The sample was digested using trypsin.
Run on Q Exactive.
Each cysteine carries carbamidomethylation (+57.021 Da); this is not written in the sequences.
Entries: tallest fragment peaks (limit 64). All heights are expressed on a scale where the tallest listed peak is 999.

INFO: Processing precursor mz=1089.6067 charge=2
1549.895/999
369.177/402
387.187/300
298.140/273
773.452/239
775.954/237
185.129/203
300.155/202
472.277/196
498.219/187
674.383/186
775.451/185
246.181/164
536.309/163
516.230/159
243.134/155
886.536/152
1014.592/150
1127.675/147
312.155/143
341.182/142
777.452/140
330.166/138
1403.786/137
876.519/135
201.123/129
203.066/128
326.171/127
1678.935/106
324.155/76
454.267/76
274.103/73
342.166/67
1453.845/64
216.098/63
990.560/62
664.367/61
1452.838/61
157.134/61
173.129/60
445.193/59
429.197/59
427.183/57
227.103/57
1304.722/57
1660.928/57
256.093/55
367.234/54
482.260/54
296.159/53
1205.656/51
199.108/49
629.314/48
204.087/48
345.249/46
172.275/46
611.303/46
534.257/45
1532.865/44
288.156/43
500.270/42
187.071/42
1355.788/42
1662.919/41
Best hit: LADSIEPPEVLQIVNSQVVK
How sure: 99%
Elemental formula: C97H164N24O32; Precursor error: +2.1 ppm; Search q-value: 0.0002
Matched peaks: a2 157.134, internal SI-CO 173.129, b2 185.129, internal AD 187.071, internal EP-CO 199.108, internal SI 201.123, internal DS 203.066, internal SQ 216.098, internal EP 227.103, internal IE 243.134, y2 246.181, internal ADS-H2O 256.093, internal ADS 274.103, b3 300.155, internal SIE-H2O 312.155, internal EPP 324.155, internal PEV 326.171, internal SIE 330.166, y3 345.249, b4-H2O 369.177, b4 387.187, internal DSIE 445.193, a5 472.277, b5-H2O 482.260, b5 500.270, internal PPEVL 536.309, b6-H2O 611.303, b6 629.314, internal PPEVLQ 664.367, y6 674.383, y7 773.452, y14(2+) 775.451, y14(2+) 13C 775.954, y8 886.536, y9 1014.592, y10 1127.675, y12 1355.788, y13 1452.838, y13 13C 1453.845, y14-NH3 1532.865, y14 1549.895, y15-H2O 1660.928, y15 1678.935